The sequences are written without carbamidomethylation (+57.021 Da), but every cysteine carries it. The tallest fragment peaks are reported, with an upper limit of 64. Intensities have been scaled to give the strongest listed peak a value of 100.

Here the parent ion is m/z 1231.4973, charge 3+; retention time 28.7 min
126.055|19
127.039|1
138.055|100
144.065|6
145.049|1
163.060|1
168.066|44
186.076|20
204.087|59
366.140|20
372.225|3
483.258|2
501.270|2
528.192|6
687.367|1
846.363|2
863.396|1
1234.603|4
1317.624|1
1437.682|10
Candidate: FANNTSVEPQK plus an N-glycan near 2458 Da; its composition is open - 0.90
Measured neutral mass: 3691.470 Da
Ion assignments: 138.06: HexNAc fragment | 204.09: HexNAc | 168.07: HexNAc-2H2O | 186.08: HexNAc-H2O | 366.14: HexHexNAc | 1437.68: Y1 | 528.19: Hex2HexNAc | 144.07: HexNAc fragment | 1234.60: Y0 | 372.23: y3 | 501.27: y4 | 483.26: y4-H2O | 846.36: b8-NH3 | 863.40: b8 | 687.37: y6

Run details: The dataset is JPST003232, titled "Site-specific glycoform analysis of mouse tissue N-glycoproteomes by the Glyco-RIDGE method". Taxonomy: Mus musculus. The sample: material: pancreas. Cleavage enzyme: trypsin. Instrument | LTQ Orbitrap Velos.